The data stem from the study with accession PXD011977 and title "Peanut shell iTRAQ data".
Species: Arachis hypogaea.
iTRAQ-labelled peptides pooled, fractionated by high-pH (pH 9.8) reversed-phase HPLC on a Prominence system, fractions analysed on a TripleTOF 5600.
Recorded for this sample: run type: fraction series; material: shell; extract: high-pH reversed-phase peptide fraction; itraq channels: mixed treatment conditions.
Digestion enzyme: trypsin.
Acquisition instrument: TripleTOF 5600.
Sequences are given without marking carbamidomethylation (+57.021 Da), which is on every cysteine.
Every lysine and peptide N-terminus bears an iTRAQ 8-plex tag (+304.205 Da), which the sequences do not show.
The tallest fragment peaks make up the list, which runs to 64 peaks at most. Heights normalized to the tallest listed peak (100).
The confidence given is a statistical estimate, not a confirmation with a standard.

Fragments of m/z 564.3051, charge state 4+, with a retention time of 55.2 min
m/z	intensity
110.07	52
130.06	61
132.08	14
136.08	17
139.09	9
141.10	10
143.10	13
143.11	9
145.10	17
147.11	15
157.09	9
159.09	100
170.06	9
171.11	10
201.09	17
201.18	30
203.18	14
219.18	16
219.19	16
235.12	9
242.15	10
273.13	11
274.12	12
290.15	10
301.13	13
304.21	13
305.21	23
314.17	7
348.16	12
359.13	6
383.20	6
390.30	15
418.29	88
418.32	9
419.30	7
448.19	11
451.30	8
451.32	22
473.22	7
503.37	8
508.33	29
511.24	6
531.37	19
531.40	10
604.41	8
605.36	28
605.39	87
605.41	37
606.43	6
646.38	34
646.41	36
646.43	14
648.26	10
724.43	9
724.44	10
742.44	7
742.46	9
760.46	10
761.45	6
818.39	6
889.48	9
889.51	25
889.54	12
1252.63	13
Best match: LIDWGLAEFYHPGK
Certainty: 99%
Modifications: only the fixed ones; Molecular formula: C94[13C]14H160N24[15N]2O26; Calculated mass: 2253.2407 Da; Precursor error: -21.9 ppm; Explained intensity: 54%; Bond coverage: 9 of 13; Measured neutral mass: 2253.191 Da; Residues the ladder does not order: W4-G5, A7-Y10
Marked peaks: [(110.07, "imm H"), (136.08, "imm Y"), (143.11, "internal GL-CO"), (159.09, "imm W"), (171.11, "internal GL"), (201.09, "internal AE"), (235.12, "internal HP"), (273.13, "internal YH-CO"), (301.13, "internal YH"), (305.21, "whole tag"), (359.13, "internal DWG"), (390.30, "a1"), (418.29, "b1"), (448.19, "internal FYH"), (451.32, "y1"), (503.37, "a2"), (508.33, "y2"), (531.37, "b2"), (605.39, "y3"), (646.41, "b3"), (724.43, "y4-H2O"), (742.46, "y4"), (889.51, "b5"), (1252.63, "y8")]